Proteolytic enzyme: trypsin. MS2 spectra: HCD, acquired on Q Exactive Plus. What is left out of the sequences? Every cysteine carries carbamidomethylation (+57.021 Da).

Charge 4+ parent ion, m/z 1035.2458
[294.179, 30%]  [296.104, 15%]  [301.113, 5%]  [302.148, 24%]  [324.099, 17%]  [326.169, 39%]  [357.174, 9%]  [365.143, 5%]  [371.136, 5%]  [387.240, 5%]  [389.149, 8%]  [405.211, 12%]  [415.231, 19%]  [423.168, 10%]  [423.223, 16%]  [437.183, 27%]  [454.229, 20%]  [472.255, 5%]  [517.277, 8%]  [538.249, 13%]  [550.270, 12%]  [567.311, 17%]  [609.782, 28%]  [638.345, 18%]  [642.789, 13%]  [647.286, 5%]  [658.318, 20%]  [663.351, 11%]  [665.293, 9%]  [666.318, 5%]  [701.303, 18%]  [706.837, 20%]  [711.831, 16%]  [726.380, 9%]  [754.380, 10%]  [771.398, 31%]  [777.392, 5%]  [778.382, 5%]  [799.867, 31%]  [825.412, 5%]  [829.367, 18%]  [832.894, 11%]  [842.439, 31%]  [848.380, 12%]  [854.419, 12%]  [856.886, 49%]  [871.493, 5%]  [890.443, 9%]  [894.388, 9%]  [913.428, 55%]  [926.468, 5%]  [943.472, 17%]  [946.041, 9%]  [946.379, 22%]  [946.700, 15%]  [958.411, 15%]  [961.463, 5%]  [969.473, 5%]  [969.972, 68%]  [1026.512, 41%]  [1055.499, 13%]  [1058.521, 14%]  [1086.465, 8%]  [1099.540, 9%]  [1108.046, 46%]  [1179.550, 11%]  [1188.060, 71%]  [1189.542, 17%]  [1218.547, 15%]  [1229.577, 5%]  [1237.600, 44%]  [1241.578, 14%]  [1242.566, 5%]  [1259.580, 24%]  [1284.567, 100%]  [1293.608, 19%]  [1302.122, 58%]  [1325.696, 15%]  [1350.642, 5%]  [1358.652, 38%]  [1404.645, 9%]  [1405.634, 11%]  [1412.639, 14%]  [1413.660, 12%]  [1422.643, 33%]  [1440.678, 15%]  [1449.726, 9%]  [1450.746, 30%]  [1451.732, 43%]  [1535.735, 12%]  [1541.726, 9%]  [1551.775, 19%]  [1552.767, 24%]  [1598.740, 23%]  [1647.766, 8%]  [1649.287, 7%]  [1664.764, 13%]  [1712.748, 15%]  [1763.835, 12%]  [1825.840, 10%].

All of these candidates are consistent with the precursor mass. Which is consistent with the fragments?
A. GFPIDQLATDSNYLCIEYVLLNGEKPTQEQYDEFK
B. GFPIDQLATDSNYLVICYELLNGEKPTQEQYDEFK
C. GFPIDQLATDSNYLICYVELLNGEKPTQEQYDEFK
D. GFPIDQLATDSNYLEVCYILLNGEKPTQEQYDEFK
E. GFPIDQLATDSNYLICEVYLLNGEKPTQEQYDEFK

Answer: D (GFPIDQLATDSNYLEVCYILLNGEKPTQEQYDEFK). Matches (b and y ions) = 31 for A, 30 for B, 31 for C, 36 for D and 31 for E.

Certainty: secure, 99%
What each peak is:
1284.57 y10
1188.06 y19(2+)
969.97 y16(2+)
1302.12 y21(2+)
913.43 y15(2+)
856.89 y14(2+)
1108.05 y18(2+)
1237.60 y20(2+)
1026.51 y17(2+)
326.17 internal PID
1358.65 y22(2+)
1422.64 b13
799.87 y13(2+)
842.44 b8
771.40 b7
294.18 y2
437.18 internal CYI
302.15 b3
1259.58 b12
1598.74 y13
706.84 y11(2+)
454.23 internal PIDQ
658.32 b6
1293.61 y21-NH3(2+)
415.23 b4
701.30 y5
829.37 y6
638.35 internal PIDQLA
943.47 b9
324.10 internal CY
567.31 internal PIDQL
423.22 y3
958.41 y7
296.10 internal CY-CO
1712.75 y14
1412.64 y11
1058.52 b10
1241.58 b12-H2O
1664.76 b15
538.25 y4
642.79 y10(2+)
848.38 y14-NH3(2+)
550.27 internal CYIL
1535.74 b14
405.21 y3-H2O
1763.84 b16
1405.63 b13-NH3
1179.55 y19-NH3(2+)
1825.84 y15
423.17 internal VCY
754.38 b7-NH3
1099.54 y18-NH3(2+)
1541.73 y12
1404.65 b13-H2O
357.17 internal IDQ
389.15 internal EVC
1086.47 y8
1647.77 b15-NH3
365.14 internal SNY
371.14 internal EVC-H2O
387.24 a4
1242.57 b12-NH3
301.11 internal NGE
961.46 y16-NH3(2+)
926.47 b9-NH3